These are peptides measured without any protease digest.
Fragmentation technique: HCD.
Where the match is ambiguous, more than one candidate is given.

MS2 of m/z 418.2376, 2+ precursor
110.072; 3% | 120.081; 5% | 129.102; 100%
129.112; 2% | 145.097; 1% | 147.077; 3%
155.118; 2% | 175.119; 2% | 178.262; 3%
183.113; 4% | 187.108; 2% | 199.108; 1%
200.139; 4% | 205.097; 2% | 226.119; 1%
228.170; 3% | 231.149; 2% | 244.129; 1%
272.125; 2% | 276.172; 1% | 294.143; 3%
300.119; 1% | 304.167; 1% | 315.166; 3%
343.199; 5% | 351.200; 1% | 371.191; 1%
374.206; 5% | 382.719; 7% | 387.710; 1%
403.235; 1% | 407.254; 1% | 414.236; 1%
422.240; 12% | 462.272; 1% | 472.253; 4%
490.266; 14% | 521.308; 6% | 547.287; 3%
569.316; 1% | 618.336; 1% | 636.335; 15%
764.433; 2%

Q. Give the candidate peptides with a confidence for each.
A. AKDVKFGA - almost certain, 99%

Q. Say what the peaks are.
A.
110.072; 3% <none> | 120.081; 5% <immonium F> | 129.102; 100% <none>
129.112; 2% <none> | 145.097; 1% <none> | 147.077; 3% <y2>
155.118; 2% <none> | 175.119; 2% <none> | 178.262; 3% <none>
183.113; 4% <b2-NH3> | 187.108; 2% <none> | 199.108; 1% <b4-NH3++>
200.139; 4% <b2> | 205.097; 2% <none> | 226.119; 1% <none>
228.170; 3% <none> | 231.149; 2% <none> | 244.129; 1% <none>
272.125; 2% <none> | 276.172; 1% <none> | 294.143; 3% <y3>
300.119; 1% <none> | 304.167; 1% <none> | 315.166; 3% <b3>
343.199; 5% <internal-KDV> | 351.200; 1% <none> | 371.191; 1% <none>
374.206; 5% <y7-NH3++> | 382.719; 7% <y7++> | 387.710; 1% <none>
403.235; 1% <none> | 407.254; 1% <none> | 414.236; 1% <b4>
422.240; 12% <y4> | 462.272; 1% <none> | 472.253; 4% <none>
490.266; 14% <internal-DVKF> | 521.308; 6% <y5> | 547.287; 3% <none>
569.316; 1% <none> | 618.336; 1% <none> | 636.335; 15% <y6>
764.433; 2% <y7>

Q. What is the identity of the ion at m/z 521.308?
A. m/z 521.308: y5, the last 5 residues (VKFGA), charge 1+.

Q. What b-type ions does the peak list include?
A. b2, b3 and b4.

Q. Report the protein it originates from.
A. 60 kDa heat shock protein, mitochondrial (HSPD1, P10809), residues 27 to 34.